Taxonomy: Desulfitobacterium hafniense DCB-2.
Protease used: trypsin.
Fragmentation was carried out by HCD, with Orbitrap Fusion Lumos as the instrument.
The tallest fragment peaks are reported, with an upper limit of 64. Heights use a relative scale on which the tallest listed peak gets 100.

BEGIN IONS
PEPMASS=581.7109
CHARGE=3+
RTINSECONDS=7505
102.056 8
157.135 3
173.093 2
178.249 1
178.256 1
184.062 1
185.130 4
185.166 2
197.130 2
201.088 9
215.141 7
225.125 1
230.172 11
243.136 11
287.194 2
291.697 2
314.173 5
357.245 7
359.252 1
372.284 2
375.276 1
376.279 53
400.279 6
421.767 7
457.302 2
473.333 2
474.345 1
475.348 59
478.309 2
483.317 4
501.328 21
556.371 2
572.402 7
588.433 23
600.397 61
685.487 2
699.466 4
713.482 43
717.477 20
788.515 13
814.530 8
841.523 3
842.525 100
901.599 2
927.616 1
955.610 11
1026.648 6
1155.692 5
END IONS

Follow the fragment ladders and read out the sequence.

Neutral precursor mass: 1742.111 Da, from m/z 581.7109 at charge 3+.

y ladder, read from the C-terminal end, beginning with water plus a proton (19.018):
y1 376.279: +357.261 = K(+229.16)
y2 475.348: +99.069 = V
y3 588.433: +113.085 = L/I
y4 717.477: +129.044 = E
y5 788.515: +71.038 = A
y6 901.599: +113.084 = L/I
Subtracting the last y ion from MH+: 841.52 = unidentified residues

The b ions, taken from the N-terminus, build up from a proton (1.007):
b1 287.194: +286.187 = G with the terminal +229.16
b2 400.279: +113.085 = L/I
b3 501.328: +101.049 = T
b4 600.397: +99.069 = V
b5 713.482: +113.085 = L/I
b6 842.525: +129.043 = E
b7 955.610: +113.085 = L/I
b8 1026.648: +71.038 = A
b9 1155.692: +129.044 = E
Final b -> MH+ less water: 569.42 = unidentified residues

Peptide match (tmt)-GLTVLELAELVK(tmt); calc. mass 1742.096 Da. The steps do not tell L from I, so the letters chosen there are not shown by the ladders.

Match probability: 99%
Assignments:
b6: 842.525
b4: 600.397
y2: 475.348
y1: 376.279
b5: 713.482
y3: 588.433
b3: 501.328
y4: 717.477
y5: 788.515
intact tag: 230.172
LE internal: 243.136
b7: 955.610
AE internal: 201.088
imm(E): 102.056
a6: 814.530
a4: 572.402
LT internal: 215.141
b2: 400.279
b8: 1026.648
b9: 1155.692
ELA internal: 314.173
y4-H2O: 699.466
b3-H2O: 483.317
LA internal: 185.130
LA-CO internal: 157.135
a5: 685.487
y6: 901.599
AE-CO internal: 173.093
a2: 372.284
a3: 473.333
b1: 287.194
LT-H2O internal: 197.130
a7: 927.616
y1-NH3: 359.252
LE-H2O internal: 225.125